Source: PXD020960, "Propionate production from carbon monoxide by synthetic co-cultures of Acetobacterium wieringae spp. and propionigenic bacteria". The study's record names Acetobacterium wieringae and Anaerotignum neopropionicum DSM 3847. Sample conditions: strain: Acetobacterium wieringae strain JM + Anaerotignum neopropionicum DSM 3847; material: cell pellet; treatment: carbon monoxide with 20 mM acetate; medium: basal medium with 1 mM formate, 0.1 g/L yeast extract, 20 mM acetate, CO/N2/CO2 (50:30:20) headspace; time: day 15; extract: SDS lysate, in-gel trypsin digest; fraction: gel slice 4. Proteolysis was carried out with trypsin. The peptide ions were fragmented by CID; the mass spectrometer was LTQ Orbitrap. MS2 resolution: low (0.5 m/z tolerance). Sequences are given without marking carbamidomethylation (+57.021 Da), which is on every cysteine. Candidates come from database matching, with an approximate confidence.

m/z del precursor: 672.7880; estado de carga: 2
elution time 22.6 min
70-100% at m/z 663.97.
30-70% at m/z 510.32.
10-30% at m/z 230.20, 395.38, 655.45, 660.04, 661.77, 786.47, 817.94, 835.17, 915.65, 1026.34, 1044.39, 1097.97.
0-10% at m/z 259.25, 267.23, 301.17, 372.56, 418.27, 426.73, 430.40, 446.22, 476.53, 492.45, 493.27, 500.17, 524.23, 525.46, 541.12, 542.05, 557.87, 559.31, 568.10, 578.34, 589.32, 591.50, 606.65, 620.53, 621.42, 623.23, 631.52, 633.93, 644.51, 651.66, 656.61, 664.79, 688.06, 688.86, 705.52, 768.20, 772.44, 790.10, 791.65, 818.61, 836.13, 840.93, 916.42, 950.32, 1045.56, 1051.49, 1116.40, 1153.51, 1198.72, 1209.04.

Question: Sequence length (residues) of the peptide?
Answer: Residue count: 11.

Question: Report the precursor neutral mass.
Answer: The expression (m/z − 1.00728) × 2 evaluates to 1343.561 Da.

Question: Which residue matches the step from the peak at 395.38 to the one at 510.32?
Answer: A difference of 114.94 is observed; it matches aspartate (D), residue mass 115.03.

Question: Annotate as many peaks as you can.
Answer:
395.38: y3 +TM[Oxidation]K
510.32: y4 +D
623.23: y5 +L
786.47: y6 +Y
915.65: y7 +E
1044.39: y8 +E
230.20: b2 +DN
301.17: b3 +A
430.40: b4 +E
559.31: b5 +E
950.32: b8 +YLD
1051.49: b9 +T
1198.72: b10 +M[Oxidation]
541.12: b5-18
705.52: b6-17
663.97: p-18^2
542.05: b5-18+i
1045.56: y8+i

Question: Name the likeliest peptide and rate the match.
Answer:
1. DNAEEYLDTM[Oxidation]K (99%)

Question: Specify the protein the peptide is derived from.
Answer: Galactoside O-acetyltransferase (lacA_1, A0A1F2PKX5, Acetobacterium wieringae), residues 144 to 154; number of other genes with the same peptide: 1.

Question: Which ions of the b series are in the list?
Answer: b2, b3, b4, b5, b8, b9 and b10.